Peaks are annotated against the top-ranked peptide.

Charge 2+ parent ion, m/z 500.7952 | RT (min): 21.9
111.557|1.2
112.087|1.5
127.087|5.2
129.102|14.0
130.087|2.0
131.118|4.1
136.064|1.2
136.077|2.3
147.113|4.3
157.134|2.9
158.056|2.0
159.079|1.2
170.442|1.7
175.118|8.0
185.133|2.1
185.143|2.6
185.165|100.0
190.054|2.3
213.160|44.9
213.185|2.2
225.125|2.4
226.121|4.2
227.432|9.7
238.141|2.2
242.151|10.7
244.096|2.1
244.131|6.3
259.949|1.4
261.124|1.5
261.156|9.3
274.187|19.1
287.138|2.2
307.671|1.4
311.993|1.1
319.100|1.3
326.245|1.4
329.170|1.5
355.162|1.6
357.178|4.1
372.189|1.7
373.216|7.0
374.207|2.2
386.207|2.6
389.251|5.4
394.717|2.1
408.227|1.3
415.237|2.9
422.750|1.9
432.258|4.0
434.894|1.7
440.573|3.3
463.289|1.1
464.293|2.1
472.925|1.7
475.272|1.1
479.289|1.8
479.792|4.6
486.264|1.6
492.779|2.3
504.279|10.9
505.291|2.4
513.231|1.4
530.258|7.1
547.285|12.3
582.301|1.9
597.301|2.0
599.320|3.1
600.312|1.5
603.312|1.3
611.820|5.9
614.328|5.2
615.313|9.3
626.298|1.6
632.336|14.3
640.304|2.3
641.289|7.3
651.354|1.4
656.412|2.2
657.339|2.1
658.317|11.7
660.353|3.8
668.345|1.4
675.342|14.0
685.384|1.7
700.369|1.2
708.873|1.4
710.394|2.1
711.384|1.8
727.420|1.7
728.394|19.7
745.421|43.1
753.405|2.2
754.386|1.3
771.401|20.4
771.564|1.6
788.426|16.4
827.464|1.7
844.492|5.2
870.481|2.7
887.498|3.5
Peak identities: 147.113 (y1+) | 261.156 (y2+) | 432.258 (y3+) | 547.285 (y4+) | 675.342 (y5+) | 788.426 (y6+) | 394.717 (y6++) | 887.498 (y7+) | 213.160 (b2+) | 326.245 (b3+) | 129.102 (y1-H2O+) | 130.087 (y1-NH3+) | 244.131 (y2-NH3+) | 530.258 (y4-NH3+) | 657.339 (y5-H2O+) | 658.317 (y5-NH3+) | 329.170 (y5-H2O++) | 771.401 (y6-NH3+) | 386.207 (y6-NH3++) | 185.165 (a2+) | 242.151 (int IQ) | 287.138 (int DK[Carbamyl]) | 357.178 (int IQD)
Putative IDs:
#1 LVIQDK[Carbamyl]NK, probability 90%
Mods: carbamylation on K6
Elemental formula: C43H77N13O14
Precursor error: +4.5 ppm
Species: Homo sapiens

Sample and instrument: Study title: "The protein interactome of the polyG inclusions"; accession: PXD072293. The sample analysed here came from Homo sapiens. The study identifies proteins associated with polyG intranuclear inclusions, relevant to neuronal intranuclear inclusion disease. HEK293T cells expressing nuclear-localized polyG–EGFP were lysed and the inclusions were purified by differential centrifugation and high-salt and sarcosyl washes, then analysed by proteomics. Proteins were proteolysed with trypsin. Tandem mass spectra were obtained on timsTOF Pro by means of HCD fragmentation.